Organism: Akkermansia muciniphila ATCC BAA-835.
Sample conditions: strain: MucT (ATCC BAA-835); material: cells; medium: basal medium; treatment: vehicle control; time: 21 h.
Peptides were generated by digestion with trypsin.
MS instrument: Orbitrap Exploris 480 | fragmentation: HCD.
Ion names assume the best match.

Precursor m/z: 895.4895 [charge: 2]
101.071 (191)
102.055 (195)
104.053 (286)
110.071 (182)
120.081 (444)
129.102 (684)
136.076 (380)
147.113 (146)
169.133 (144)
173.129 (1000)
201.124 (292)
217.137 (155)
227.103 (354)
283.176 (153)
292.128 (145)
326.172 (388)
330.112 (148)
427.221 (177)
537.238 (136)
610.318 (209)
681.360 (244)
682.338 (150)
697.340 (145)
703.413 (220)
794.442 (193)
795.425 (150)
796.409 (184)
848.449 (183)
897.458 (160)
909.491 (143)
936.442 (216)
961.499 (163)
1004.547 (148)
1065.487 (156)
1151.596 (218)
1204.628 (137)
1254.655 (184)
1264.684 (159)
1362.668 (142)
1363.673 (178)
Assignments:
| m/z | ion |
|---|---|
| 610.318 | y5 |
| 681.360 | y6 |
| 794.442 | y7 |
| 1151.596 | y10 |
| 1264.684 | y11 |
| 795.425 | y14(2+) |
| 201.124 | b2 |
| 427.221 | b4 |
| 897.458 | b8 |
| 1004.547 | y9-H2O |
| 173.129 | a2 |
| 326.172 | internal PEV |
| 697.340 | internal PEVLEE |
| 101.071 | Imm-Q |
| 102.055 | Imm-E |
| 136.076 | Imm-Y |
Best candidate: VTPEVLEEVIAKYQTA (confidence 90%)
Modified residues: none | Formula: C81H132N18O27 | Calculated mass: 1788.9509 Da | Matched intensity: 46% | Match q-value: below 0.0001 | Source protein: NADH dehydrogenase (Ubiquinone) 24 kDa subunit (Amuc_1613, B2ULY9) | Location: 178-193 | Taxon: Akkermansia muciniphila | Residues whose order the peaks leave open: V1-T2, P3-E4, K12-A16